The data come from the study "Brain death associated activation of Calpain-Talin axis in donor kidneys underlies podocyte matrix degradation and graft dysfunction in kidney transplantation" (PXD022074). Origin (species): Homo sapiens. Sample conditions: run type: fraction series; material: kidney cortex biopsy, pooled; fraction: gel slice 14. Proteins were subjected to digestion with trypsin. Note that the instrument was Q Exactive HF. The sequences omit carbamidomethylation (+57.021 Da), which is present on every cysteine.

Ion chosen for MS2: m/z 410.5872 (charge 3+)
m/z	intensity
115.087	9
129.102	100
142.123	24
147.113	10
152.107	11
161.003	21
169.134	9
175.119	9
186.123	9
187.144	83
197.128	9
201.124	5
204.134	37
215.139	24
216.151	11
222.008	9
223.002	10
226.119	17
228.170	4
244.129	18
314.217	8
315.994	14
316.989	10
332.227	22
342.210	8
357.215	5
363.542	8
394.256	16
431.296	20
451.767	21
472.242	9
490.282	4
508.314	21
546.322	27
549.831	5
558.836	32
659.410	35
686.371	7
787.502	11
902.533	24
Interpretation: LTLDKLDVKGK
Conf.: 0.99
PTMs: none
Mass error: +0.6 ppm
Share of listed intensity explained: 76%
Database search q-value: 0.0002
From protein: Phosphoglycerate kinase 1 (PGK1, P00558)
Precursor neutral mass: 1228.740 Da
Fragment assignments: y1 147.113, y2 204.134, y3 332.227, y4 431.296, y4(2+) 216.151, y5 546.322, y6 659.410, y7 787.502, y7(2+) 394.256, y8 902.533, y8(2+) 451.767, y9(2+) 508.314, y10(2+) 558.836, b2 215.139, y1-H2O 129.102, y2-H2O 186.123, y3-H2O 314.217, y10-H2O(2+) 549.831, b2-H2O 197.128, a2 187.144, int VK 228.170, int DK 244.129, int LDK 357.215, int DKLD 472.242